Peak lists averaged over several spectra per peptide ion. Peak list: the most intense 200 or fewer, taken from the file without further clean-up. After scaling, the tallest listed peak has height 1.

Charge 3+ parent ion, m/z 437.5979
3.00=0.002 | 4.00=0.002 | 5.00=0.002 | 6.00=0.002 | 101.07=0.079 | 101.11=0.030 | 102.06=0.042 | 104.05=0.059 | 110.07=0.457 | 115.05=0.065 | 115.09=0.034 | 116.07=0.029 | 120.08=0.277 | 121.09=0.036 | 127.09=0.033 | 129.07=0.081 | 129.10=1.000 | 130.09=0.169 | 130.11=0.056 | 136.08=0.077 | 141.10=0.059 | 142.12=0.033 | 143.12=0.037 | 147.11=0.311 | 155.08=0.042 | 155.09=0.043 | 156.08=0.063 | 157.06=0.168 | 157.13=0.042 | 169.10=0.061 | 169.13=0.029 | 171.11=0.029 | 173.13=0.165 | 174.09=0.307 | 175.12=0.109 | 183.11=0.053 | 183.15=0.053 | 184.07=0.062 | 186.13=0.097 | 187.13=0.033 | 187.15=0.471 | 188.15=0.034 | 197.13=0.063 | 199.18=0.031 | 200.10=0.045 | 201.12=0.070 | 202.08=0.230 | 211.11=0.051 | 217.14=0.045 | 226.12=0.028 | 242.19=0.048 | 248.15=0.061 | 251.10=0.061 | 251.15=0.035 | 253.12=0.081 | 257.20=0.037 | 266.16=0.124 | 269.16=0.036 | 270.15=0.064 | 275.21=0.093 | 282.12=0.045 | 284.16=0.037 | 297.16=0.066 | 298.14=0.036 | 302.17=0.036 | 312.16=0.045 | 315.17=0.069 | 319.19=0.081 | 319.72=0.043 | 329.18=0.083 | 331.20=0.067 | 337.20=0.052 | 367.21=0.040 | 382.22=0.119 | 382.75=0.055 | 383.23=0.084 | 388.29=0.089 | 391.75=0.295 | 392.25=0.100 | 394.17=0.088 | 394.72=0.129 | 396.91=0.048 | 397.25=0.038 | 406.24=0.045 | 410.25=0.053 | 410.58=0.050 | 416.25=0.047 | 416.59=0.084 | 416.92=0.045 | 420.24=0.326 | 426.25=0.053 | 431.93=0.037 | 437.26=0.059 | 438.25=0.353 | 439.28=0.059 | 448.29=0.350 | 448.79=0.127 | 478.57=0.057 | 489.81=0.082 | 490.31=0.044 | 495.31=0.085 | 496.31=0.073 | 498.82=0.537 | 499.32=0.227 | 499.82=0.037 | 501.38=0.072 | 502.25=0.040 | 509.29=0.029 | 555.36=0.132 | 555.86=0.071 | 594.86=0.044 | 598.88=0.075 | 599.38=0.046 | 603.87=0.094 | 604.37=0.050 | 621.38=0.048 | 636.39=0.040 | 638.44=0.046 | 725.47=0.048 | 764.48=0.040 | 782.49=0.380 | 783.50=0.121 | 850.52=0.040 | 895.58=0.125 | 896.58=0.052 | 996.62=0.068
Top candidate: NSLTLGSHILKK (high)
Mods: none
Backbone bonds with an ion: 11 of 11
Protein: N-acetylmuramoyl-L-alanine amidase AmiA (amiA, P36548)
Residues: 200-211
Ion assignments: 101.11 imm K, 110.07 imm H, 129.10 y1-18, 130.09 y1-17, 130.11 y1-18 13C, 143.12 LG-28 internal, 147.11 y1, 171.11 LG internal, 173.13 SL-28 internal, 174.09 a2, 183.11 SL-18 internal, 184.07 b2-18, 201.12 SL internal, 202.08 b2, 242.19 LK internal, 251.15 HI internal, 257.20 y2-18, 275.21 y2, 282.12 GSH internal, 284.16 SLT-18 internal, 297.16 b3-18, 298.14 b3-17, 302.17 SLT internal, 315.17 b3, 319.72 y5^2+, 382.75 y7-18^2+, 388.29 y3, 391.75 y7^2+, 392.25 y7^2+ 13C, 431.93 precursor-17^3+, 439.28 y8-18^2+, 448.29 y8^2+, 448.79 y8^2+ 13C, 489.81 y9-18^2+, 490.31 y9-18^2+ 13C, 498.82 y9^2+, 499.32 y9^2+ 13C, 499.82 y9^2+ 13C2, 501.38 y4, 555.36 y10^2+, 555.86 y10^2+ 13C, 598.88 y11^2+, 599.38 y11^2+ 13C, 638.44 y5, 725.47 y6, 764.48 y7-18, 782.49 y7, 783.50 y7 13C, 895.58 y8, 896.58 y8 13C, 996.62 y9

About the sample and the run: This one is from Escherichia coli. Peptides were fragmented with HCD.